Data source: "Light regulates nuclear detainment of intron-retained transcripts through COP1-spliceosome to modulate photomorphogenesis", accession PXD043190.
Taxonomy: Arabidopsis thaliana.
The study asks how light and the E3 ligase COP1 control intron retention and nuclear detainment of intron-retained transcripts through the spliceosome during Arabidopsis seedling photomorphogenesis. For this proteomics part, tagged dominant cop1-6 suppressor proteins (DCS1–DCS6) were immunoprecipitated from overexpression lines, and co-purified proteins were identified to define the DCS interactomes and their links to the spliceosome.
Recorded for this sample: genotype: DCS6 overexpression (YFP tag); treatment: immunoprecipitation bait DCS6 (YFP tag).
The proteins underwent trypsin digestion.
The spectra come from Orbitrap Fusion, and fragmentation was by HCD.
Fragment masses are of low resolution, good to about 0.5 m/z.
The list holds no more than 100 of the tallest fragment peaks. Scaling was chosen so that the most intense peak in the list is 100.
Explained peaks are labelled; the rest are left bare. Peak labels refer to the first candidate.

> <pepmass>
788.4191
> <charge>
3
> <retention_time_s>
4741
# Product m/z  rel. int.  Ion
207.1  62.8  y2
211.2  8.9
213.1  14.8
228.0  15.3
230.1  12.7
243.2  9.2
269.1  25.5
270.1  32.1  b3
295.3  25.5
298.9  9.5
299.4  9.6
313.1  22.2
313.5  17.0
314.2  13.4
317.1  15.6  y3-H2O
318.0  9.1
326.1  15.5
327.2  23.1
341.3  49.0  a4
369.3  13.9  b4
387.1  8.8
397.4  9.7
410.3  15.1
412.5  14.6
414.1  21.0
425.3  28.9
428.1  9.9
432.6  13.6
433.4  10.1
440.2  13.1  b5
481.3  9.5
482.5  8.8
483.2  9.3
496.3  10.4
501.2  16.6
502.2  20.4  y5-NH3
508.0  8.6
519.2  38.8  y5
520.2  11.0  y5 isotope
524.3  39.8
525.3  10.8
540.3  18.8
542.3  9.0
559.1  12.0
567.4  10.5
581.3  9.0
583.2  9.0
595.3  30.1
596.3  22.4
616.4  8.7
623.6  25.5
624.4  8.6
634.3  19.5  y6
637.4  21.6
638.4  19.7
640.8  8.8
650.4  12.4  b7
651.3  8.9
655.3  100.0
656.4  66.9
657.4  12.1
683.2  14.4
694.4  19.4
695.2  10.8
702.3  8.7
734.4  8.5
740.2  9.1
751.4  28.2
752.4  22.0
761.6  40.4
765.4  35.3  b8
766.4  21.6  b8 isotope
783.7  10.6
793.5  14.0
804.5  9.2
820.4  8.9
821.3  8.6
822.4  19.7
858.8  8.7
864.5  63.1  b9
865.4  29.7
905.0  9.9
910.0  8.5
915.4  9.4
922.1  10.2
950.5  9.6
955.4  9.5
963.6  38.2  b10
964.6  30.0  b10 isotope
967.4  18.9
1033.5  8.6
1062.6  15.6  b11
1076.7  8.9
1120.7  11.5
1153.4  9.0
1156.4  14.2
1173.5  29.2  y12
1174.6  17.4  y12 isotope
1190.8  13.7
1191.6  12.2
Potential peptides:
* VGLVAPIDVVVQPGNTGLDPSQTS	near certain
Mods: none | Formula: C103H171N27O36 | Calculated mass: 2362.2380 Da | Bonds covered: 12 of 23 | Cleavage: one end was not made by the enzyme